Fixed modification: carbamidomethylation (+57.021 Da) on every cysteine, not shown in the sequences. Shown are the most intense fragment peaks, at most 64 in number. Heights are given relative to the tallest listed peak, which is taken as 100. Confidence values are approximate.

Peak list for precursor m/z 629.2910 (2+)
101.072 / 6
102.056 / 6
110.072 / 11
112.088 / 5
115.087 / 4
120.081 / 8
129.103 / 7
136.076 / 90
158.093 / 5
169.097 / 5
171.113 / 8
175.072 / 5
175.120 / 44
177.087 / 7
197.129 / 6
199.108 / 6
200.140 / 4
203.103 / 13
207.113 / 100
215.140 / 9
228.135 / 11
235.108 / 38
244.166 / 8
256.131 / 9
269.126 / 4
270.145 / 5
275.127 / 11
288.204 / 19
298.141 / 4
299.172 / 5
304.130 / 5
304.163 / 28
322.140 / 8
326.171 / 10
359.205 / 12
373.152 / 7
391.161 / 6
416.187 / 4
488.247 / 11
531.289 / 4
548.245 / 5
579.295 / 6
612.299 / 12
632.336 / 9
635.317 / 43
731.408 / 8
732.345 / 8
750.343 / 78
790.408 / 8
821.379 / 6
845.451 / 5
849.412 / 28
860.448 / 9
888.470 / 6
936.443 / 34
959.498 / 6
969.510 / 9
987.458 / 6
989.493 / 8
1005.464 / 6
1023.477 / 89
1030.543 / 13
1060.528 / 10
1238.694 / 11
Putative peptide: AYSSVDFERPS, probability 0.99
PTMs: none; Chemical formula: C55H80N14O20; Calculated mass: 1256.5673 Da; Mass error: +0.1 ppm; Intensity explained: 60%; Bond coverage: 8 of 10; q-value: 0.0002; Protein match: Fructose-1,6-bisphosphatase (glpX, A0ABY3YZG8); Taxon: Streptomyces rimosus; Observed mass: 1256.567 Da
Explained peaks: 203.103 -> y(2)+; 359.205 -> y(3)+; 488.247 -> y(4)+; 635.317 -> y(5)+; 750.343 -> y(6)+; 849.412 -> y(7)+; 936.443 -> y(8)+; 1023.477 -> y(9)+; 235.108 -> b(2)+; 322.140 -> b(3)+; 1005.464 -> y(9)-H2O+; 304.130 -> b(3)-H2O+; 391.161 -> b(4)-H2O+; 207.113 -> a(2)+; 175.072 -> SS internal; 548.245 -> DFER internal; 102.056 -> immonium E; 112.088 -> immonium R-NH3; 120.081 -> immonium F; 136.076 -> immonium Y

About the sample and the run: Sample organism: Streptomyces rimosus subsp. rimosus. Sample details: material: cells. Digestion: trypsin. Data acquired on Q Exactive HF. Fragments with a clear isotope pattern were recalculated as singly charged ions.